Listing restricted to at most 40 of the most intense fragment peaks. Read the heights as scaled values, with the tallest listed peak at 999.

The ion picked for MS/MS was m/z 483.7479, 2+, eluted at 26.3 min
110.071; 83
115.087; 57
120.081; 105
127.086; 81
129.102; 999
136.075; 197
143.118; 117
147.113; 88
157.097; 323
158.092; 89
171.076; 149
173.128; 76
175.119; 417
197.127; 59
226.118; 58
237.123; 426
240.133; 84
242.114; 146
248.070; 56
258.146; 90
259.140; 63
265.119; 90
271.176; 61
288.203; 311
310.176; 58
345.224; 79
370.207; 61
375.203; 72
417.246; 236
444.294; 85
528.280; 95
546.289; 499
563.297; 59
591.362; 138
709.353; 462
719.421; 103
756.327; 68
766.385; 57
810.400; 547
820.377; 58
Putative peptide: GVTYEELR (confidence 0.99)
Modified residues: none
Calculated monoisotopic mass: 965.4818 Da
Matched intensity: 71%
Protein match: OCIA domain-containing protein 1 (Ociad1, Q9CRD0)
Species: Mus musculus
Peak annotations: a2 = 129.10; immonium Y = 136.08; b2 = 157.10; y1-NH3 = 158.09; y1 = 175.12; int TY-CO = 237.12; b3-H2O = 240.13; b3 = 258.15; int TY = 265.12; y2-NH3 = 271.18; y2 = 288.20; y3 = 417.25; y4-H2O = 528.28; y4 = 546.29; y5 = 709.35; y6 = 810.40

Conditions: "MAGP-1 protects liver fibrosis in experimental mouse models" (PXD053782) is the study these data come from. The biological material was derived from Mus musculus. Experimental condition: material: liver extracellular matrix scaffold; genotype: wild type (Mfap2+/+ littermate); treatment: carbon tetrachloride (CCl4) injection; time: 8 weeks of CCl4; extract: decellularized insoluble matrix, in-solution digest. Digestion protease: trypsin. Which instrument and fragmentation? LTQ Orbitrap Elite and HCD.